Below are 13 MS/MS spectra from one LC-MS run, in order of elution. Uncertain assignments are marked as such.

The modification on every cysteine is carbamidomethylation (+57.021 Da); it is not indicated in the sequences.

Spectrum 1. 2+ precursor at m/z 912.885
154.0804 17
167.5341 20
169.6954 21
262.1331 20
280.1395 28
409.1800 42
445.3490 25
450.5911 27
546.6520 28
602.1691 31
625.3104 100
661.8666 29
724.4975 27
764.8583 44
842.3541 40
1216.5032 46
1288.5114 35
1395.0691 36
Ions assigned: y5 (625.3104), y10 (1216.5032), b3 +AAH (280.1395), b4 +E (409.1800), b3-H2O (262.1331)
Peptide: AAHEEACTTNDGVMYR, 0.90
Theoretical neutral mass: 1823.7567 Da | Backbone bonds with an ion: 4 of 15 | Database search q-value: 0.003 | Termini: one end was not made by the enzyme

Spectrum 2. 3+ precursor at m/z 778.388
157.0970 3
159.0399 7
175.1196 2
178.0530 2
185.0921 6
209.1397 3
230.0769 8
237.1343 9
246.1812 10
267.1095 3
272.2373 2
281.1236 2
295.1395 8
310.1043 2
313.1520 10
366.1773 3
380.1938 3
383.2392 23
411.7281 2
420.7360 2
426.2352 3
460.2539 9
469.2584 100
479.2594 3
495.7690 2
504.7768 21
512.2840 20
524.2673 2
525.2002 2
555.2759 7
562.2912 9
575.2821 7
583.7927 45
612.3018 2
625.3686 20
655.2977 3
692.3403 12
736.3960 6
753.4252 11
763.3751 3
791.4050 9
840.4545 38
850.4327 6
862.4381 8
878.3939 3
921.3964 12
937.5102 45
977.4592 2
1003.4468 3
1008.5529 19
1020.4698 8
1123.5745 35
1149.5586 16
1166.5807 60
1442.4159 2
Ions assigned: -
Peptide: unassigned

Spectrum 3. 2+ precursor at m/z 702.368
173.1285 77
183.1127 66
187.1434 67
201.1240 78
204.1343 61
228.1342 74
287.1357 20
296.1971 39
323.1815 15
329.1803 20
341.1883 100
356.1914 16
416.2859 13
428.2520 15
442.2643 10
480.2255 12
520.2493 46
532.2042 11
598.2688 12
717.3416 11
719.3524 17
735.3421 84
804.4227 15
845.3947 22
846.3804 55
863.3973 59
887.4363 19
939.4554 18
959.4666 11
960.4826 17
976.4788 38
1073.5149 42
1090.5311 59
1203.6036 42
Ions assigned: -
Peptide: unidentified

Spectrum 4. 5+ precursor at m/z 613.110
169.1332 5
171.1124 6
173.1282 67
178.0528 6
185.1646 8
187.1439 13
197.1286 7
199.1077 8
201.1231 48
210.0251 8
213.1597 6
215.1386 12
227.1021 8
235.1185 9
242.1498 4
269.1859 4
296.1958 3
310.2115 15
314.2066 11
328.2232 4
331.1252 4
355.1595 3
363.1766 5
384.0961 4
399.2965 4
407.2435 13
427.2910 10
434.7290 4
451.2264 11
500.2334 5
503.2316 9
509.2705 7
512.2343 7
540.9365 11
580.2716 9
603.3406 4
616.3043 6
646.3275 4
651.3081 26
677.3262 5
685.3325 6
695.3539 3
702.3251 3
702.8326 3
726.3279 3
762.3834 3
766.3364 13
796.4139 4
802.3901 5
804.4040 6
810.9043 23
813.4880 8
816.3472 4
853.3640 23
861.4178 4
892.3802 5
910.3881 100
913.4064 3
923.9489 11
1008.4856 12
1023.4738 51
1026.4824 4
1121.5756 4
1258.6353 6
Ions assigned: y4 (509.2705), y5 +H (646.3275), y7 +SA (804.4040), y9 +GF (1008.4856), y10 +L (1121.5756), y11 +H (1258.6353), y13²⁺ +HQ (762.3834), y14²⁺ +P (810.9043), y14³⁺ (540.9365), y16²⁺ +PE (923.9489), y16³⁺ (616.3043), b2 +LT (215.1386), b3 +L (328.2232), b4 +V (427.2910), y2-NH3 (201.1231), y12-NH3²⁺ (685.3325), y14-NH3²⁺ (802.3901), b2-H2O (197.1286), b3-H2O (310.2115), a2 (187.1439), a4 (399.2965), int. TLV-H2O (296.1958), int. TLV (314.2066), int. DTN (331.1252), int. PHQ (363.1766), int. PHQH (500.2334), int. PEPHQH (726.3279)
Peptide: LTLVLQTDDTNPEPHQHLGFSAHYQAK as its M+1 isotope, 0.85
Theoretical neutral mass: 3059.5101 Da | Backbone bonds with an ion: 12 of 26 | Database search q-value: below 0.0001

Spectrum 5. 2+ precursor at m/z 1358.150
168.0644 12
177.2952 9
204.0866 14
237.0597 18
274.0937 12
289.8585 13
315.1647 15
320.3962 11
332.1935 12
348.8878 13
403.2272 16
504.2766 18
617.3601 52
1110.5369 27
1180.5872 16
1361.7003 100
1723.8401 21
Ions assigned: y3 +NAK (332.1935), y4 +A (403.2272), y5 +T (504.2766), y6 +L (617.3601), y15 (1723.8401), y3-NH3 (315.1647), b10-H2O (1110.5369)
Peptide: AAYGEEELKHTYEINYADLTANAK as its M+1 isotope, 0.60

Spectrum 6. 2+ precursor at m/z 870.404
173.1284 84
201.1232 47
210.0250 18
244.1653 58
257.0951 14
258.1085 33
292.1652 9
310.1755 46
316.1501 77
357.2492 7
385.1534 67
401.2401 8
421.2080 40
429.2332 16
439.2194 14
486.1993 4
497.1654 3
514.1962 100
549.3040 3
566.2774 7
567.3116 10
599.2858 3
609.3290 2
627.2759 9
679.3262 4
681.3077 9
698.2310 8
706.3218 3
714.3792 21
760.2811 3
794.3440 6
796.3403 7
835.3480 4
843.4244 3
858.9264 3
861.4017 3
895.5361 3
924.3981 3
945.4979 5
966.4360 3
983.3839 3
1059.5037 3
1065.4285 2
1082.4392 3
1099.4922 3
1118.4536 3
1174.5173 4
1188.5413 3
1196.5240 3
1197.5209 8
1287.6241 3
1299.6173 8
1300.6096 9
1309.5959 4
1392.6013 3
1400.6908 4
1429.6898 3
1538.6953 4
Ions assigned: y2 +YK (310.1755), y3 +E (439.2194), y4 +K (567.3116), y5 +F (714.3792), y6 +E (843.4244), y8 +DT (1059.5037), y9 +D (1174.5173), y10 +L (1287.6241), y11 +L (1400.6908), b2 +SI (201.1232), b5 +D(al)LL (566.2774), b6 +D (681.3077), b7 +D (796.3403), y2-H2O (292.1652), y3-H2O (421.2080), y4-H2O (549.3040), a2 (173.1284), precursor-H2O²⁺ (861.4017)
Peptide: SIDLLDDTEFKEYK with an aluminium ion in place of three protons (+23.958 Da) (unlocalised), 0.90

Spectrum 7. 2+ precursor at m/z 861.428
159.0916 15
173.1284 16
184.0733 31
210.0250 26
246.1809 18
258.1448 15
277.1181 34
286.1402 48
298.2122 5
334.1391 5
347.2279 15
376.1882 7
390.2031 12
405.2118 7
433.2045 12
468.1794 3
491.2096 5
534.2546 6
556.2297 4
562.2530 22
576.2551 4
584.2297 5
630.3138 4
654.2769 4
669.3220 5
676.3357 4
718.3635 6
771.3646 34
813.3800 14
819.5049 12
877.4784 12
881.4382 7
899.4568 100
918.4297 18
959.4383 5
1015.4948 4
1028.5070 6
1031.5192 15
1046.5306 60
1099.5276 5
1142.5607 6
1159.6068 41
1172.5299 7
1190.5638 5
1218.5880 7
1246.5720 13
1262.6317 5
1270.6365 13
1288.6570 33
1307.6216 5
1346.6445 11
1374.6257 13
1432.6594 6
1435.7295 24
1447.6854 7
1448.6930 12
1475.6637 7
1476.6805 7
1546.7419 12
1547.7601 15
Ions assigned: -
Peptide: unknown

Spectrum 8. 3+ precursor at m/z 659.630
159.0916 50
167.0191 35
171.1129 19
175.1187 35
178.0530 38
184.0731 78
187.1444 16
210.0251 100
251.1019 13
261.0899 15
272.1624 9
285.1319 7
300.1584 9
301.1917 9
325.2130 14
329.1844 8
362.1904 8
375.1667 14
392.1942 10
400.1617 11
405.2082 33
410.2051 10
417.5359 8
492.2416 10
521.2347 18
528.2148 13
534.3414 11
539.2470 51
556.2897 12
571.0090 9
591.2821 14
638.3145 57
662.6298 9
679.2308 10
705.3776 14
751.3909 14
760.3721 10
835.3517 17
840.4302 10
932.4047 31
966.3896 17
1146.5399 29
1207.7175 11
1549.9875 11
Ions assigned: y4 (405.2082), y5 +W (591.2821), y7 +ED (835.3517), y8 +M (966.3896), b4 (410.2051), b5 +E (539.2470), b6 +V (638.3145), b7 +L (751.3909), b4-H2O (392.1942), b5-H2O (521.2347), imm W (159.0916)
Peptide: (+26)-QGPTEVLMEMEDWSGNK, 0.90
Theoretical neutral mass: 1975.8656 Da | Backbone bonds with an ion: 8 of 16 | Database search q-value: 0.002

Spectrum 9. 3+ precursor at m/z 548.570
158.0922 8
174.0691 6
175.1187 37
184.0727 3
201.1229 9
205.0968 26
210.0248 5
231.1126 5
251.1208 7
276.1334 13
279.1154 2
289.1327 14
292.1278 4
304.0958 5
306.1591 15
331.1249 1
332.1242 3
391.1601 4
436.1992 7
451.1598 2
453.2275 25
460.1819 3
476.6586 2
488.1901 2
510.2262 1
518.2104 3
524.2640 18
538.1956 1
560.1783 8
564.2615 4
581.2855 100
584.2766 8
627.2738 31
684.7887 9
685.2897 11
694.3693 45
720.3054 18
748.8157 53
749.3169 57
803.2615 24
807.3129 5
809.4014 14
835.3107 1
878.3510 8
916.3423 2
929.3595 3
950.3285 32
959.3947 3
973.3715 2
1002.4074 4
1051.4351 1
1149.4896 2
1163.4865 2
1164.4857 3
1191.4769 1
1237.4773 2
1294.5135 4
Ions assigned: -
Peptide: unknown

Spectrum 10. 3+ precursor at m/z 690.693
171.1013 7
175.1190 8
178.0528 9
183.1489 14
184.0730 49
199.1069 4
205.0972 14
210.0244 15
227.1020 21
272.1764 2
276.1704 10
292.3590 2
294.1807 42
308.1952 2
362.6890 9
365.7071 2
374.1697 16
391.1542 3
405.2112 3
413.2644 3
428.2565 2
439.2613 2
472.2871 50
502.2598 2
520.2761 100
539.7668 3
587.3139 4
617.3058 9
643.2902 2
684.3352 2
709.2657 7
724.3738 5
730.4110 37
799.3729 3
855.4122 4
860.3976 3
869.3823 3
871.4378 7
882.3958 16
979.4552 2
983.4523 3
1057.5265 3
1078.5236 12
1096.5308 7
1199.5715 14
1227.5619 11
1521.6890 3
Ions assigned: y2 +FK (294.1807), y4 +PE (520.2761), y6 +PI (730.4110), y6²⁺ (365.7071), b7 (882.3958), b9 +IT (1096.5308), b10 +M (1227.5619), y2-H2O (276.1704), y3-H2O (405.2112), y4-H2O (502.2598), y12-NH3²⁺ (724.3738), b9-H2O (1078.5236), a10 (1199.5715), int. PE-CO (199.1069), int. PE (227.1020), int. PIP (308.1952), int. PEF (374.1697)
Peptide: LNLENFEITMLPIPEFK + a sodium ion in place of a proton (+21.982 Da) (site open), 0.40

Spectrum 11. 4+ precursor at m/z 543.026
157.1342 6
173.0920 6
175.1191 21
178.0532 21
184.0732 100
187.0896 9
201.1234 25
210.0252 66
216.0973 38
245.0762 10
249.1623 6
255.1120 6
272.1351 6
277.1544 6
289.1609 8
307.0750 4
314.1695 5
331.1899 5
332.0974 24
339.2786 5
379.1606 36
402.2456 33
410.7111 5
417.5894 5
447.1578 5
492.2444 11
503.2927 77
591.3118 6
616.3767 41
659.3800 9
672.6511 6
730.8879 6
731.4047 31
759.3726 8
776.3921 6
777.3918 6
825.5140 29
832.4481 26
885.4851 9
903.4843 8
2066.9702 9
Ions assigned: y1 +R (175.1191), y2 +N (289.1609), y3 +L (402.2456), y4 +T (503.2927), y5 +I (616.3767), y6 +D (731.4047), y7 +T (832.4481), y8 +A (903.4843), b2 +TN (216.0973), b3 +Y (379.1606), b4 +I (492.2444), b5 +V (591.3118), b7 +NA (776.3921), y2-NH3 (272.1351), y8-H2O (885.4851), b7-NH3 (759.3726), int. AT (173.0920), int. ED (245.0762), int. YI (277.1544), b7 isotope (777.3918)
Peptide: TNYIVNAMEDIATDITLNR as its M+2 isotope, 0.99
Theoretical neutral mass: 2166.0627 Da | Backbone bonds with an ion: 13 of 18 | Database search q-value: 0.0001

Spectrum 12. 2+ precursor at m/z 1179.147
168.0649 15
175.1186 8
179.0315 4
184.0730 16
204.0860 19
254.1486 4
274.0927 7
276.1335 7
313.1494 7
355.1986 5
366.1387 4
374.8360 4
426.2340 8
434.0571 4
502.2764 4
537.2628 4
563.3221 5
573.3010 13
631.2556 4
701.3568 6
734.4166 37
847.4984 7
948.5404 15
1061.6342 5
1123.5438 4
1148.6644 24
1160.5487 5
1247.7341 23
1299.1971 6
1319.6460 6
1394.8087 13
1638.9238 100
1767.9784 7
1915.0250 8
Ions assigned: y1 +R (175.1186), y6 (734.4166), y7 +L (847.4984), y8 +T (948.5404), y9 +L (1061.6342), y10 +S (1148.6644), y11 +V (1247.7341), y12 +F (1394.8087), y14 +PF (1638.9238), b3-H2O (254.1486), b4-H2O (355.1986), b5-H2O (426.2340), b6-H2O (573.3010), b7-H2O (701.3568), int. FQ (276.1335)
Peptide: TGLTAFQPFFVSLTLPYSVIR, 0.90
Theoretical neutral mass: 2356.2831 Da | Backbone bonds with an ion: 9 of 20 | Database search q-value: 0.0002 | Termini: one end was not made by the enzyme

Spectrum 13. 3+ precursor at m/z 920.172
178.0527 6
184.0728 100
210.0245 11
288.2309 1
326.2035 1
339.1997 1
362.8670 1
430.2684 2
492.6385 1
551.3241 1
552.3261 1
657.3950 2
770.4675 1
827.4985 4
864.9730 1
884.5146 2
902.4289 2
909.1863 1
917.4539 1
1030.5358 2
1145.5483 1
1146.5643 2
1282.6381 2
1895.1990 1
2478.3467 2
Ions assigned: y10²⁺ (551.3241), b9 (1030.5358)
Peptide: LISSQLDLCQLIRDVLNVSEATLR as its M+2 isotope, 0.25; else GNAAM(ox)AGKTVIVTGGNTGIGKATALELAR, 0.20

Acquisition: Sample: Salmo salar. Sample conditions: material: blood plasma. Proteins were proteolysed with trypsin. Tandem mass spectra were obtained on Q Exactive.